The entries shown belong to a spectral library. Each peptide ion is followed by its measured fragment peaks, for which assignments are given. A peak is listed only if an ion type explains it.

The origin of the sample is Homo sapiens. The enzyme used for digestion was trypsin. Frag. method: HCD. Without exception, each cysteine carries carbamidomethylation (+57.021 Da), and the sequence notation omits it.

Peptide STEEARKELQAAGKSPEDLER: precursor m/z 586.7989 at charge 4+
[101.072,18] <Imm-Q>
[102.056,34] <Imm-E>
[115.087,13] <int AA-CO>
[143.082,57] <int AA>
[157.097,11] <int SP-CO>
[161.092,48] <a2>
[171.077,29] <b2-H2O>
[175.119,56] <y1>
[185.092,13] <int SP>
[186.124,43] <int GK>
[189.087,33] <b2>
[199.108,16] <int PE-CO>
[203.103,10] <int TE-CO>
[227.102,16] <int PE>
[231.097,10] <int TE>
[242.150,8] <int LQ>
[300.119,13] <b3-H2O>
[304.162,8] <y2>
[342.130,10] <int PED>
[379.688,58] <y6++>
[417.246,46] <y3>
[423.200,8] <y7++>
[466.228,8] <b8++>
[532.272,51] <y4>
[551.282,8] <y10++>
[643.303,12] <y5-H2O>
[661.315,42] <y5>
[676.360,11] <y18+++>
[719.370,18] <y19+++>
[750.395,9] <b14++>
[758.367,100] <y6>
[827.385,10] <y7-H2O>
[845.399,64] <y7>
[931.449,8] <b8>
[973.499,9] <y8>
[1030.519,20] <y9>
[1101.560,8] <y10>
How sure: very strong, 99%

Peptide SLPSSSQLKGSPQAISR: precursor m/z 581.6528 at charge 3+
[101.071,5] <Imm-Q>
[157.097,9] <int PS-CO>
[173.129,100] <a2>
[175.119,6] <y1>
[185.092,11] <int PS>
[201.124,19] <b2>
[242.186,3] <int LK>
[262.151,4] <y2>
[336.195,16] <y6++>
[375.235,3] <y3>
[429.242,2] <y4-NH3>
[446.272,7] <y4>
[472.236,5] <b5>
[472.270,3] <y9++>
[487.214,5] <int PSSSQ>
[514.946,87] <y15+++>
[600.299,6] <int PSSSQL>
[636.356,6] <y12++>
[671.384,15] <y6>
[679.873,24] <y13++>
[714.382,3] <y14-H2O++>
[723.390,36] <y14++>
[758.414,5] <y7>
[762.911,5] <y15-H2O++>
[771.916,94] <y15++>
[815.437,28] <y8>
[943.533,14] <y9>
[1056.619,3] <y10>
How sure: very strong, 99%